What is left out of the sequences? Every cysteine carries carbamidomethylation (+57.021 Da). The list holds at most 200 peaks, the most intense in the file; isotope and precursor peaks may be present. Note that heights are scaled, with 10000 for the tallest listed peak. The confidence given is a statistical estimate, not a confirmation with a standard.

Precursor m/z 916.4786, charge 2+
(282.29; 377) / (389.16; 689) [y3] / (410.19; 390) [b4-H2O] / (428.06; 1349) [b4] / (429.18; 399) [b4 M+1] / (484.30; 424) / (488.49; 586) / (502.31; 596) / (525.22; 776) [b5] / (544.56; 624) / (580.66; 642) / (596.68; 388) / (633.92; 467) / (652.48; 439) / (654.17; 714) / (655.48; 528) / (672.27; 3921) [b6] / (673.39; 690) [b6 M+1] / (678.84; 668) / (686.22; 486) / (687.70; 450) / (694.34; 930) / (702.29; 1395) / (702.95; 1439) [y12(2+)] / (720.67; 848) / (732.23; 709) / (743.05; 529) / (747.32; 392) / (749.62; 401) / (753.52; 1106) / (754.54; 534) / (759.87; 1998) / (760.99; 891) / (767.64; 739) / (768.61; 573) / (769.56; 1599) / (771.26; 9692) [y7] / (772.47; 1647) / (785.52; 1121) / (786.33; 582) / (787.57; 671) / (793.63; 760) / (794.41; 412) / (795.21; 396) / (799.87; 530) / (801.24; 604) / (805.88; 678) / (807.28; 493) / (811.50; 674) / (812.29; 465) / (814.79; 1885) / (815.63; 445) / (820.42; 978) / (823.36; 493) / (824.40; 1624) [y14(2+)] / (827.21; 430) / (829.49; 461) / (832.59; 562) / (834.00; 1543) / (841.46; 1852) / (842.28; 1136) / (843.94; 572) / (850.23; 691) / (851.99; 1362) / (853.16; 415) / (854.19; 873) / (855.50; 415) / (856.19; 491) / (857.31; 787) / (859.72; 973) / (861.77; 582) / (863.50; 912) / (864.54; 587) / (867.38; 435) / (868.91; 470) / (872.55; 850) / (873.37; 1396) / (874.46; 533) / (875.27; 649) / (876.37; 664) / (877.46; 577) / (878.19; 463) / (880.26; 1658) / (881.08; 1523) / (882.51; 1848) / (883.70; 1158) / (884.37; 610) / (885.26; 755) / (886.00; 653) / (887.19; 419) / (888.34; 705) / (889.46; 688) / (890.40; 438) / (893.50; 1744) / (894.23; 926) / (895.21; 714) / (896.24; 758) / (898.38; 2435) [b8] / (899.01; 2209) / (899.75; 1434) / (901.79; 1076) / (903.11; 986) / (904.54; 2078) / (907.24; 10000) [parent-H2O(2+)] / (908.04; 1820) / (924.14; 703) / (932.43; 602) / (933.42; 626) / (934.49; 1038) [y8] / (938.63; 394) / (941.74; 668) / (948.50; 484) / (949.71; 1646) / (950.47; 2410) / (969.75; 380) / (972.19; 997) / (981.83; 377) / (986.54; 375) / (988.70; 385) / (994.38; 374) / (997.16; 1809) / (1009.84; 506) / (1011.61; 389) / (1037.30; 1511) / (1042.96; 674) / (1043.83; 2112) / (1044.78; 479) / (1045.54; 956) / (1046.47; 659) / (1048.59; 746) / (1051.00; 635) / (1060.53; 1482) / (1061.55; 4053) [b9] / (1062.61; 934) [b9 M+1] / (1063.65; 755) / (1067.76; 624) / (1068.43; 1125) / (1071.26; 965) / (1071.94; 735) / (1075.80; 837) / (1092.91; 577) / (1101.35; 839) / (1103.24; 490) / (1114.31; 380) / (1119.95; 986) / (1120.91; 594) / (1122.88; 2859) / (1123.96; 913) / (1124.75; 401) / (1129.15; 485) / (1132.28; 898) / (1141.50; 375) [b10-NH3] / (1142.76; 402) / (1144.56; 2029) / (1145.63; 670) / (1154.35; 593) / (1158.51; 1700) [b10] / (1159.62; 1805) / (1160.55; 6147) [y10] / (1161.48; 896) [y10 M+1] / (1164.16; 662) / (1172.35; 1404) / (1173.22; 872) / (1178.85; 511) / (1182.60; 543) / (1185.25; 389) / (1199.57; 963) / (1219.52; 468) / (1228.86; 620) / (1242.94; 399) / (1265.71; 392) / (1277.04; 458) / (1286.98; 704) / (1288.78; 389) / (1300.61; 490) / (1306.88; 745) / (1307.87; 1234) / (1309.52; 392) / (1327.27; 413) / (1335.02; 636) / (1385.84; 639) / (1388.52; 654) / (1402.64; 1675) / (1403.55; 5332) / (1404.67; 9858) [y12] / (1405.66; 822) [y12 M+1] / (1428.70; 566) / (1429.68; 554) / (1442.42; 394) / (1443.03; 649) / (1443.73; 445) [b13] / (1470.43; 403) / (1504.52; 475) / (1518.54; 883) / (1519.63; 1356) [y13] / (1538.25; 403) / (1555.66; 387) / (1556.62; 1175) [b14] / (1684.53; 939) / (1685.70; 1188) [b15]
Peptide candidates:
1) LAQDPFP[+15.9949]LYPGEVLEK (0.99)
Explained intensity: 30%
Bond coverage: 11 of 15

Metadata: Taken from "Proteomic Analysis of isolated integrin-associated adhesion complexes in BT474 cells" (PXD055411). This one is from Homo sapiens. Conditions of this sample: strain: BT474; material: isolated integrin-associated adhesion complexes. Instrument used: LTQ FT. Expect fragment mass errors of up to 0.5 m/z.